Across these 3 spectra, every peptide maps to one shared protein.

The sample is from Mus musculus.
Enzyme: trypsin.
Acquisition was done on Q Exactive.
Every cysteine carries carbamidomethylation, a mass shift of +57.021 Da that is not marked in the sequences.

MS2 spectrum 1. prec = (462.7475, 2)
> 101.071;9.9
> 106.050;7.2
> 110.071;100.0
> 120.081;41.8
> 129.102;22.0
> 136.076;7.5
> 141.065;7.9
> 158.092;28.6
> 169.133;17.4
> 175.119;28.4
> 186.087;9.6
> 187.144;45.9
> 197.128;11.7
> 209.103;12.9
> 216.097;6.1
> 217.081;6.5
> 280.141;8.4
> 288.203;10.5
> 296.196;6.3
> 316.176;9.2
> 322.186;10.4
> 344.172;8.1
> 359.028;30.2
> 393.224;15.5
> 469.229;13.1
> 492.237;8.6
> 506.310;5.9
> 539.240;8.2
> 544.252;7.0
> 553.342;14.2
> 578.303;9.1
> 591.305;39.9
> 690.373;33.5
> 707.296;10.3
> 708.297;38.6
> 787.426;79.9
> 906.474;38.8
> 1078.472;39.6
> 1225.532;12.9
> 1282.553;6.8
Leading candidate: HPVVMWR
Match confidence: confident, 98%
Annotation:
175.119 → y1 +R
492.237 → y3 +MW
591.305 → y4 +V
690.373 → y5 +V
787.426 → y6 +P
158.092 → y1-NH3
344.172 → y2-NH3
316.176 → b3-H2O
169.133 → int. PV-CO
197.128 → int. PV
296.196 → int. PVV
110.071 → H immonium

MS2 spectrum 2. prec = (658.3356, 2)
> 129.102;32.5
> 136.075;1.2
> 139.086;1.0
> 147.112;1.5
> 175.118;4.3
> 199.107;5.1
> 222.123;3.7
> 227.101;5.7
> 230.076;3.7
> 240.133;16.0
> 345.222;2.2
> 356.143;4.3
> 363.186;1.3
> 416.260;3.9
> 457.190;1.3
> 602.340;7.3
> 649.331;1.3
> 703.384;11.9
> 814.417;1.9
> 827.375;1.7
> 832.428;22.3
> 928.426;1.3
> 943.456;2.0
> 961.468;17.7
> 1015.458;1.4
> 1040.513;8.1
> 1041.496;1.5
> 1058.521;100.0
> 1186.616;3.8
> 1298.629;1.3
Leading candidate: EKPEETWAAVR
Match confidence: confident, 99%
Annotation:
175.118 → y1 +R
345.222 → y3 +AV
416.260 → y4 +A
602.340 → y5 +W
703.384 → y6 +T
832.428 → y7 +E
961.468 → y8 +E
1058.521 → y9 +P
1186.616 → y10 +K
814.417 → y7-H2O
943.456 → y8-H2O
1040.513 → y9-H2O
1041.496 → y9-NH3
240.133 → b2-H2O
649.331 → precursor-H2O(2+)
199.107 → int. PE-CO
227.101 → int. PE
356.143 → int. PEE
457.190 → int. PEET

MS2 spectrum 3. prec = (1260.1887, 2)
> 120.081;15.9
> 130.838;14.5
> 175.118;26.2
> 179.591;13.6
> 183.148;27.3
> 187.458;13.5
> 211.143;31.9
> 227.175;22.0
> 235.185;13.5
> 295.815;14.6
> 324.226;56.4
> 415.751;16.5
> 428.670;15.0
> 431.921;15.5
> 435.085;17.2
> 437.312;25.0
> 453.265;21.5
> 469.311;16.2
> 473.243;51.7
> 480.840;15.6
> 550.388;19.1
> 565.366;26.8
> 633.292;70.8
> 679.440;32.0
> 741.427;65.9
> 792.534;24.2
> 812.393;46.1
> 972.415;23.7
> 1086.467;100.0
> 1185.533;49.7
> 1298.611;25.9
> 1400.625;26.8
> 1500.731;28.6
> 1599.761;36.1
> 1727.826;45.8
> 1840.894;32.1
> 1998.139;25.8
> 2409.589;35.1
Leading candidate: LLEPLIIQVTTLVNCPQNPSNR
Match confidence: confident, 99%
Annotation:
175.118 → y1 +R
473.243 → y4 +PSN
812.393 → y7 +PQN
972.415 → y8 +C
1086.467 → y9 +N
1185.533 → y10 +V
1298.611 → y11 +L
1500.731 → y13 +TT
1599.761 → y14 +V
1727.826 → y15 +Q
1840.894 → y16 +I
227.175 → b2 +LL
453.265 → b4 +EP
679.440 → b6 +LI
792.534 → b7 +I
183.148 → int. PL-CO
211.143 → int. PL
324.226 → int. PLI
437.312 → int. PLII
565.366 → int. PLIIQ

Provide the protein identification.
Catenin alpha-3 (Ctnna3, Q65CL1).

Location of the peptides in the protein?
LLEPLIIQVTTLVNCPQNPSNR (26-47), HPVVMWR (843-849), EKPEETWAAVR (862-872).

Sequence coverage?
40 of its 895 residues (4%).